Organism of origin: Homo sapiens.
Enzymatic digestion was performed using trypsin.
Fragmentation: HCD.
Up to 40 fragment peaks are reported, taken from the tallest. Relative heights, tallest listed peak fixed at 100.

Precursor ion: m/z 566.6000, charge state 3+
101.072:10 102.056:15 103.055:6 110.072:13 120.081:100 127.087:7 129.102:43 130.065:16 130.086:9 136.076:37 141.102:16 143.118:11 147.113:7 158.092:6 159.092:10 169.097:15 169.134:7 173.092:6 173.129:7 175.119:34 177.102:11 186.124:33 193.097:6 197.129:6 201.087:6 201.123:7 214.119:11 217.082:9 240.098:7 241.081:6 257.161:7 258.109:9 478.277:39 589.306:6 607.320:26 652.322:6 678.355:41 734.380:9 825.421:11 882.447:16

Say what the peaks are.
101.072  imm(Q)
102.056  imm(E)
120.081  imm(F)
158.092  y(1)-NH3
173.092  int. AE-CO
173.129  int. VT-CO
175.119  y(1)
186.124  a(2)
201.087  int. AE
201.123  int. VT
214.119  b(2)
217.082  int. TD
240.098  int. EQ-H2O
257.161  y(2)-NH3
258.109  int. EQ
478.277  y(4)
589.306  y(5)-H2O
607.320  y(5)
678.355  y(6)
825.421  y(7)
882.447  y(8)

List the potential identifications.
NVTDEQEGFAEGFVR
How sure: near certain, 99%